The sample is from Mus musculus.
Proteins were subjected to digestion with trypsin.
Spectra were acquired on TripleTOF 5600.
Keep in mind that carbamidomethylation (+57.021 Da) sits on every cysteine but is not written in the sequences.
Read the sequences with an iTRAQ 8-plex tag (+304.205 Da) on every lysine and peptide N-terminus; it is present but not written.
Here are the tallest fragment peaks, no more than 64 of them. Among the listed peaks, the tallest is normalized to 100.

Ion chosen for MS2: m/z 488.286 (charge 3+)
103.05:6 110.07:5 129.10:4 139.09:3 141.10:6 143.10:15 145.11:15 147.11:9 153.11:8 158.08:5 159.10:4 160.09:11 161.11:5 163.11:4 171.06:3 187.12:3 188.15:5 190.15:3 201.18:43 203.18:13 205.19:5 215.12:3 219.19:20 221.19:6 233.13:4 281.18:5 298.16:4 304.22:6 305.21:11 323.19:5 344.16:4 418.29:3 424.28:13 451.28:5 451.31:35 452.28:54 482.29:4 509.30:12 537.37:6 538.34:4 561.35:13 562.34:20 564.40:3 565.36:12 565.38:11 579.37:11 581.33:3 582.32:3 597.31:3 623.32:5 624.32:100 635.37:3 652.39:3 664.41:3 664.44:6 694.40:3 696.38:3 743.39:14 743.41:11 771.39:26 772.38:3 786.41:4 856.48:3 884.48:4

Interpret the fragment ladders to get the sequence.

For precursor m/z 488.286 and charge 3+: neutral mass 1461.836 Da.

b ions, from the N-terminus, starting at a proton (1.007):
b1 452.28: +451.27 = F with the terminal +304.21
b2 509.30: +57.02 = G
b3 624.32: +115.02 = D
b4 771.39: +147.07 = F
b5 884.48: +113.09 = L/I
Delta (MH+ - H2O - last b): 560.35 = a gap that could be K(+304.21) + Q

Sequence with mass gaps: FGDFL<gap 560.35>. Read L as L or I.

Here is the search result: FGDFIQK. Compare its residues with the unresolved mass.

QK[iTRAQ8plex] accounts for the 560.35 gap (calc. 560.359).
Its calculated mass is 1461.844 Da, and the precursor gives 1461.836.

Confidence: confident
Peak assignments: {"b_3": 624.32, "b_1": 452.28, "y_1": 451.31, "b_4": 771.39, "y_2-NH3": 562.34, "a_1": 424.28, "b_2": 509.30, "whole tag": 305.21, "y_2": 579.37, "b_5": 884.48, "precursor-H2O+++": 482.29, "a_5": 856.48}